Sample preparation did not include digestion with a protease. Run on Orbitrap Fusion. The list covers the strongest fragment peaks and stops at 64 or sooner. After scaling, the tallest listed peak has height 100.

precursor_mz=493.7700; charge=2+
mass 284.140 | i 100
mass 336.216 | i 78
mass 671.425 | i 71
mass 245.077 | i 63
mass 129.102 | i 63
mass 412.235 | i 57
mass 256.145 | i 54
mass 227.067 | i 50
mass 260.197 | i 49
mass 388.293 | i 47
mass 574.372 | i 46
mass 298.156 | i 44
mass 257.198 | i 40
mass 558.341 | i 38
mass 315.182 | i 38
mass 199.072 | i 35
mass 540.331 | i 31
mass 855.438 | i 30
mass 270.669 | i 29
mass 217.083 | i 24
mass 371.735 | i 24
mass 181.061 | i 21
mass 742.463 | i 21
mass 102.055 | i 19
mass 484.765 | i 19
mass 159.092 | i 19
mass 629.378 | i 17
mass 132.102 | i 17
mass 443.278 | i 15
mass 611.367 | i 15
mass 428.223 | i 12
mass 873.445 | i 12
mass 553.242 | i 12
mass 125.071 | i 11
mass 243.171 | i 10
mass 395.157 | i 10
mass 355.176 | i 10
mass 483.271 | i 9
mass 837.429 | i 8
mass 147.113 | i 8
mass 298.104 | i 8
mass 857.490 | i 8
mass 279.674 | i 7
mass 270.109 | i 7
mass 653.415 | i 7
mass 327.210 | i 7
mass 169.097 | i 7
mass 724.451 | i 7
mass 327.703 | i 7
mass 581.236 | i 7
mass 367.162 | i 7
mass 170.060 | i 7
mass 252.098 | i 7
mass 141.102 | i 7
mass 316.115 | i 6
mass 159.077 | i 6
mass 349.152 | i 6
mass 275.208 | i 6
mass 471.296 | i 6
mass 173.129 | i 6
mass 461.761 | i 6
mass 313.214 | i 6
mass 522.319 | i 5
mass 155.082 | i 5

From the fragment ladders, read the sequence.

The neutral mass is 985.525 Da for the 2+ precursor at m/z 493.7700.

Reading the y ions from the C-terminus, with water plus a proton (19.018) as the start:
y1 132.102: +113.084 = L/I
y2 260.197: +128.095 = K
y3 388.293: +128.096 = K
y4 574.372: +186.079 = W
y5 671.425: +97.053 = P
y6 742.463: +71.038 = A
y7 857.490: +115.027 = D
Delta mass, final y ion to intact peptide (MH+): 129.04 = E

b ions in order from the N-terminus, measured from a proton (1.007):
b2 245.077: +244.070 = perhaps D + E, or M(+15.99) + P (order unknown)
b3 316.115: +71.038 = A
b? 855.438: +539.323 = residues left unassigned
Difference between MH+ less water and the last b ion: 113.08 = L/I

Matched to EDAPWKKI, 985.523 Da calc. The steps do not tell L from I, so the letters chosen there are not shown by the ladders.

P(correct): 99%
Interpreted peaks: a1 (102.055); y1 (132.102); internal AP-CO (141.102); imm(W) (159.092); internal AP (169.097); a2 (217.083); b2-H2O (227.067); y2-NH3 (243.171); b2 (245.077); internal PW-CO (256.145); internal KK (257.198); y2 (260.197); internal PW (284.140); b3-H2O (298.104); internal WK (315.182); b3 (316.115); y5-NH3++ (327.703); y5++ (336.216); internal APW (355.176); y6++ (371.735); y3 (388.293); b4-H2O (395.157); internal PWK (412.235); b7++ (428.223); internal WKK (443.278); internal APWK (483.271); prec-H2O++ (484.765); internal PWKK (540.331); y4 (574.372); b5-H2O (581.236); y5 (671.425); y6 (742.463); b7-H2O (837.429); b7 (855.438); y7 (857.490)